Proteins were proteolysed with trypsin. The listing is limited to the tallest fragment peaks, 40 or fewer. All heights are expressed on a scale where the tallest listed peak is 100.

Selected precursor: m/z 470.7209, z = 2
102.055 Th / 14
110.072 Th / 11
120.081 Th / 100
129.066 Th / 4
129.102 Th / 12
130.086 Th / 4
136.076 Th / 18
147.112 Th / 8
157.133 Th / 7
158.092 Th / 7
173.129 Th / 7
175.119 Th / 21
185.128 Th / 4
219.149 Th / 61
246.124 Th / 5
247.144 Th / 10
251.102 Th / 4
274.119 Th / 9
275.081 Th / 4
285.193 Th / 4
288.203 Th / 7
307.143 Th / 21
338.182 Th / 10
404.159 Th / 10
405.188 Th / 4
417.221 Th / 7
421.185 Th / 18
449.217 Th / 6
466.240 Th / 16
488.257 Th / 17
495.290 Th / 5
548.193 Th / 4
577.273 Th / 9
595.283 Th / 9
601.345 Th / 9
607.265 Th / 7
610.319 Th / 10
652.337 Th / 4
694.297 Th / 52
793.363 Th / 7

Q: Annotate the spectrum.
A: 147.112 = y1 +K, 307.143 = y2 +C[Carbamidomethyl], 421.185 = y3 +N, 607.265 = y4 +W, 694.297 = y5 +S, 793.363 = y6 +V, 247.144 = b2 +FV, 129.102 = y1-H2O, 130.086 = y1-NH3, 404.159 = y3-NH3, 219.149 = a2, 246.124 = internal-SW-CO, 274.119 = internal-SW, 275.081 = internal-NC[Carbamidomethyl], 548.193 = internal-SWNC[Carbamidomethyl], 120.081 = imm F

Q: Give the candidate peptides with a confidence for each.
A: FVSWNC[Carbamidomethyl]K (99%)

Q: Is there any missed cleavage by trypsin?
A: Count: 0.

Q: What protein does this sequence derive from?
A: Monocarboxylate transporter 5 (Slc16a4, Q8R0M8), residues 286 to 292.

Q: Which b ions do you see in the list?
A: b2.

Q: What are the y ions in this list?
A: y1, y2, y3, y4, y5 and y6.